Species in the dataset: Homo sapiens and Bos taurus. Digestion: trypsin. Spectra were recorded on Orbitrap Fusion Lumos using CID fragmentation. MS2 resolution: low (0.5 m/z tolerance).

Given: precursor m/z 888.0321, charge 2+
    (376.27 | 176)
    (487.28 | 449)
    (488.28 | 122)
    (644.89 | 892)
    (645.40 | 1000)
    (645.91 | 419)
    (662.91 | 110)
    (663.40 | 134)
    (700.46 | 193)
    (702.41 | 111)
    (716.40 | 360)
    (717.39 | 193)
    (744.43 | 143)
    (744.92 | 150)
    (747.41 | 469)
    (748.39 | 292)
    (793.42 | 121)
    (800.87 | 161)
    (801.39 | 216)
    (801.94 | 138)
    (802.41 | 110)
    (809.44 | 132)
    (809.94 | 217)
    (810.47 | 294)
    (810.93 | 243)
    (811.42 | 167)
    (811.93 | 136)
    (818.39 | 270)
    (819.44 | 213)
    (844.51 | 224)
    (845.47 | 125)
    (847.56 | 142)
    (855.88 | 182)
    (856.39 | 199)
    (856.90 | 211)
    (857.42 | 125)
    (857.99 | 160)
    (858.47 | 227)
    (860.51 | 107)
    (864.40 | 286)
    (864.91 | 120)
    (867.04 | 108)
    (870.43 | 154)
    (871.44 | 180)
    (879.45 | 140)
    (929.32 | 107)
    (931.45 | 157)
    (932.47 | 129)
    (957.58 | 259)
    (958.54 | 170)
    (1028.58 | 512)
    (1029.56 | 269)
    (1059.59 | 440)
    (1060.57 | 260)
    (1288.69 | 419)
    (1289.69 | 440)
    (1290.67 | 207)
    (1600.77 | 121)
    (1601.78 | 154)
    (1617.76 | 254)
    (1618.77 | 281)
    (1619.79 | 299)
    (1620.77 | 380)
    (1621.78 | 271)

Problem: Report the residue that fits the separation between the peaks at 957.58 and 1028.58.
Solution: The gap equals 71.00 and corresponds to alanine (A), which has a residue mass of 71.04.

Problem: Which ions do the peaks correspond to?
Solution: 747.41 y6, 818.39 y7 +A, 931.45 y8 +L, 1288.69 y9 +K(tmt), 645.40 y9 2+, 702.41 y10 2+ +D, 487.28 b3 +(tmt)-AAD, 844.51 b4 +K(tmt), 957.58 b5 +L, 1028.58 b6 +A, 662.91 b9 2+ +PAQ, 744.43 b10 2+ +Y, 1600.77 b11 +I, 801.39 y7-NH3, 488.28 b3 13C, 748.39 y6 13C, 845.47 b4 13C, 958.54 b5 13C, 1029.56 b6 13C

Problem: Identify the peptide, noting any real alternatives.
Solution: (tmt)-AADK(tmt)LAPAQYIR 0.99

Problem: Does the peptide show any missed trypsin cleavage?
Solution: 1, C-terminal to K4.